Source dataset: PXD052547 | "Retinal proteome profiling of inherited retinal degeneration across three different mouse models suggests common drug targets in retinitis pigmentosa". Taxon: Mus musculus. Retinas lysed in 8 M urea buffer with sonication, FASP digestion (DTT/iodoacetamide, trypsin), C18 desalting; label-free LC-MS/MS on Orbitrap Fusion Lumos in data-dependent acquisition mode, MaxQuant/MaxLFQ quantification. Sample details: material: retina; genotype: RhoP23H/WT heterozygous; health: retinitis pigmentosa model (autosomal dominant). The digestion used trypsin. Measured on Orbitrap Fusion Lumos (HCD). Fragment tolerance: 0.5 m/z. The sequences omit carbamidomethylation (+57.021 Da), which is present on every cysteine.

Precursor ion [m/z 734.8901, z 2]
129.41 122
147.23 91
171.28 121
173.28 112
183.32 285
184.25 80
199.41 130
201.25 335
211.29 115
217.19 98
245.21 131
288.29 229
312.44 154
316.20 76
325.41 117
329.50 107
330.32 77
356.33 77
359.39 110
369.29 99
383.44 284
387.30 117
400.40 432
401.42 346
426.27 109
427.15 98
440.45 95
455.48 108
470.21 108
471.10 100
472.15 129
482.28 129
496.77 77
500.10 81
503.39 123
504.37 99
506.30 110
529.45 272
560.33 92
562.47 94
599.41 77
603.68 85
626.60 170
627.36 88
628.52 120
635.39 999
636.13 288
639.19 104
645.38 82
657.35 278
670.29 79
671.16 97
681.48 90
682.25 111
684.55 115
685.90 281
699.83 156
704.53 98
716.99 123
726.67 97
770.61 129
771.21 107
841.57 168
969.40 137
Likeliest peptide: LSEAVGAALQEPQR
Certainty: 0.99
Molecular formula: C62H105N19O22 | Mass error: -1.7 ppm | Backbone bonds with an ion: 7 of 13 | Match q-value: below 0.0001 | Source protein: Vesicular acetylcholine transporter (Slc18a3, O35304) | Location: 17-30 | Observed mass: 1467.766 Da
Annotated peaks:
400.40 y3
201.25 b2
183.32 b2-H2O
383.44 b4-H2O or y3-NH3
657.35 y5
529.45 y4
841.57 y7
770.61 y6
628.52 b7
173.28 a2
681.48 b8-H2O
330.32 b3